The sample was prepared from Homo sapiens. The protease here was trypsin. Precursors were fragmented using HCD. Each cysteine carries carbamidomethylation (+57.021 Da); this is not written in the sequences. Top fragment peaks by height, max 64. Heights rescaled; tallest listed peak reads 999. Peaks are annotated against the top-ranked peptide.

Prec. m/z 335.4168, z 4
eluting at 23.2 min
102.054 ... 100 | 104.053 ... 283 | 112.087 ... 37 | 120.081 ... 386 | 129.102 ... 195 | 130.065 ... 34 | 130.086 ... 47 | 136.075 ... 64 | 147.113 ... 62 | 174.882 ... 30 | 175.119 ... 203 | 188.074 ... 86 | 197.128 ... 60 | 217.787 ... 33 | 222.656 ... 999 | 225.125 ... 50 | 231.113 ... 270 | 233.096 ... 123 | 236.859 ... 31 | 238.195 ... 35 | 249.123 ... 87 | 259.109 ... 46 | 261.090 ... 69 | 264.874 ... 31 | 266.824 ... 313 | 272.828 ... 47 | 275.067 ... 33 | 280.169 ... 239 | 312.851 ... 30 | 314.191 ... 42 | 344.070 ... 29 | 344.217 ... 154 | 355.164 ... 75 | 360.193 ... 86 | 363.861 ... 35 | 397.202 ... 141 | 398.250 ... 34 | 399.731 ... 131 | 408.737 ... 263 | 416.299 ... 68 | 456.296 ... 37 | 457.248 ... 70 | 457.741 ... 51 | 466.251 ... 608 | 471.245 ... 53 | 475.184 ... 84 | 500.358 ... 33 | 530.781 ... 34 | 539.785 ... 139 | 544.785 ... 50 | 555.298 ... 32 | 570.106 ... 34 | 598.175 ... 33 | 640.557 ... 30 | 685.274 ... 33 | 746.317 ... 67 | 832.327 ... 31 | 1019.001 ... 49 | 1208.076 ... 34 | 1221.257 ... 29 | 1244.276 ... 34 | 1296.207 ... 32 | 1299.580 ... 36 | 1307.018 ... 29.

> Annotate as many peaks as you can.
102.054 imm E, 104.053 imm M, 112.087 imm R-17, 120.081 imm F, 175.119 y1, 222.656 y3^2, 233.096 a2, 261.090 b2, 272.828 y6^3, 280.169 y4^2, 314.191 y2-17, 344.217 y5^2, 360.193 y8^3, 399.731 y6-18^2, 408.737 y6^2, 457.248 y7-18^2, 457.741 y7-17^2, 466.251 y7^2, 530.781 y8-18^2, 539.785 y8^2

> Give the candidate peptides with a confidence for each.
MEFDEKDLRR
Match confidence: confident